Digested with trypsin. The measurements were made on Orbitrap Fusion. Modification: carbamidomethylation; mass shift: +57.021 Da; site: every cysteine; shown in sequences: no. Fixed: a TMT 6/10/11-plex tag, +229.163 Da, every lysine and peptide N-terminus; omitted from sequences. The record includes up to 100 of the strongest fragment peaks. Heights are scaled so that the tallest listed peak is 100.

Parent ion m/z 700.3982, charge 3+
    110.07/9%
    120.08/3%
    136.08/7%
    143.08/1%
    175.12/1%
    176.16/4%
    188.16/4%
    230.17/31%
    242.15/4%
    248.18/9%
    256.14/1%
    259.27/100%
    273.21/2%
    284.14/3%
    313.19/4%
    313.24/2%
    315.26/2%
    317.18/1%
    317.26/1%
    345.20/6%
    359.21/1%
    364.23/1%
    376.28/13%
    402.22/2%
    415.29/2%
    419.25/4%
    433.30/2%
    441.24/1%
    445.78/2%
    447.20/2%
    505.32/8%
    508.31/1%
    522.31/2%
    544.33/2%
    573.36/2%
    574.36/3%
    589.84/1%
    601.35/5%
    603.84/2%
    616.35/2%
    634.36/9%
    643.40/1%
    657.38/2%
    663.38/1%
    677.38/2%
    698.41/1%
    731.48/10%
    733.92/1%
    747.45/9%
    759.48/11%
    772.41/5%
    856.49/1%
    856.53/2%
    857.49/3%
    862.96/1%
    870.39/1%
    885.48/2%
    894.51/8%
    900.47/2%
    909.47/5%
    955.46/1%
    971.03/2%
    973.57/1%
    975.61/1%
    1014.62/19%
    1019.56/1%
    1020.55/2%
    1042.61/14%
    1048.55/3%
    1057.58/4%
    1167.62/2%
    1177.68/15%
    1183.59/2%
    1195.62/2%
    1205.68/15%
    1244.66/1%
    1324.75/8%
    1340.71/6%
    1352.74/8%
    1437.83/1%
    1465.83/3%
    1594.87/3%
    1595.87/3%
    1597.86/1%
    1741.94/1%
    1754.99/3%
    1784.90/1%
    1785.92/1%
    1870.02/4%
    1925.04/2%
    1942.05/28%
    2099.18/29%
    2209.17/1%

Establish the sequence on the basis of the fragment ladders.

The precursor sits at m/z 700.3982 with charge 3+, so the neutral mass is 2098.173 Da.

y ions, from the C-terminus, starting at water plus a proton (19.018):
y1 376.28: +357.26 = K(+229.16)
y2 505.32: +129.04 = E
y3 634.36: +129.04 = E
y4 747.45: +113.09 = L/I
y5 894.51: +147.06 = F
y6 1057.58: +163.07 = Y
y8 1340.71: +283.13 = a gap, perhaps P + W
y10 1754.99: +414.28 = a gap, perhaps G + K(+229.16)
Subtract the last y ion from the whole peptide (MH+): 344.19 = D with the terminal +229.16

b series from the N-terminal end, starting value H+ (1.007):
b1 345.20: +344.19 = D with the terminal +229.16
b2 402.22: +57.02 = G
b3 759.48: +357.26 = K(+229.16)
b4 856.53: +97.05 = P
b5 1042.61: +186.08 = W
b6 1205.68: +163.07 = Y
b7 1352.74: +147.06 = F
b8 1465.83: +113.09 = L/I
b9 1594.87: +129.04 = E
From the final b ion to the full peptide (MH+, water subtracted): 486.30 = a gap, perhaps E + K(+229.16)

The assignment is DGKPWYFLEEK, and calculation gives its mass as 2098.171 Da. Telling L from I takes more than these masses.

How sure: 99%
Ion assignments: y1+ at 376.28 | y2+ at 505.32 | y3+ at 634.36 | y4+ at 747.45 | y5+ at 894.51 | y6+ at 1057.58 | y8+ at 1340.71 | y10+ at 1754.99 | b1+ at 345.20 | b2+ at 402.22 | b3+ at 759.48 | b4+ at 856.53 | b5+ at 1042.61 | b6+ at 1205.68 | b7+ at 1352.74 | b8+ at 1465.83 | b9+ at 1594.87 | y3-H2O+ at 616.35 | a3+ at 731.48 | a5+ at 1014.62 | a6+ at 1177.68 | a7+ at 1324.75 | a8+ at 1437.83 | precursor+ at 2099.18 | internal-PWY at 447.20 | F immonium at 120.08 | Y immonium at 136.08 | whole tag at 230.17 | b9+ 13C at 1595.87